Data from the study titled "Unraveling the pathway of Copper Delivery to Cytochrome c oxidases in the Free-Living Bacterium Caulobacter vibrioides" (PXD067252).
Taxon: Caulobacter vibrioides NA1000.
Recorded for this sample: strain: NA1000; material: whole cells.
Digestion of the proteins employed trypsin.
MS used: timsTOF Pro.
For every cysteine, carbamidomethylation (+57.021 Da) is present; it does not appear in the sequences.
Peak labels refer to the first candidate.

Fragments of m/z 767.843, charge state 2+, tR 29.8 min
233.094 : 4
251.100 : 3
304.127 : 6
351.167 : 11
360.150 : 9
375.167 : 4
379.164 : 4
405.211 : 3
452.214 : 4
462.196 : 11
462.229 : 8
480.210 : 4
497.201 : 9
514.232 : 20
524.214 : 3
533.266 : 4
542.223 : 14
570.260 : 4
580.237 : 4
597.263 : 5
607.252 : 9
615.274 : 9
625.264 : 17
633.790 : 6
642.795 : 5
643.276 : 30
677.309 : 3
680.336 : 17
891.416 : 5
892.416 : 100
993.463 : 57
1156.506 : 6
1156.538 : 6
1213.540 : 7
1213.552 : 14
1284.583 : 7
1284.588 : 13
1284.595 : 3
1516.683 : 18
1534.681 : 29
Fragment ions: y3 +TER 405.211, y4 +G 462.229, y5 +A 533.266, y6 +F 680.336, y8 +PD 892.416, y9 +T 993.463, y10 +Y 1156.538, y11 +G 1213.552, y12 +A 1284.588, y12++ 642.795, b2 +YS 251.100, b4 +AG 379.164, b5 +Y 542.223, b6 +T 643.276, y10-NH3++ 570.260, y12-H2O++ 633.790, y13-H2O++ 677.309, b2-H2O 233.094, b3-H2O 304.127, b5-H2O 524.214, b6-H2O 625.264, b12-H2O 1213.540, a4 351.167, a5 514.232, a6 615.274, precursor 1534.681
Best match: YSAGYTPDFAGTER
Match probability: 0.99
Modified residues: none
Molecular formula: C68H95N17O24
Calculated monoisotopic mass: 1533.6736 Da
Explained intensity: 80%
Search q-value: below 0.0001
From protein: Cyclohexanone monooxygenase (CCNA_02652, A0A0H3CB53)
Precursor neutral mass: 1533.671 Da
Order not shown by the fragments: Y1-S2, P7-D8, T12-R14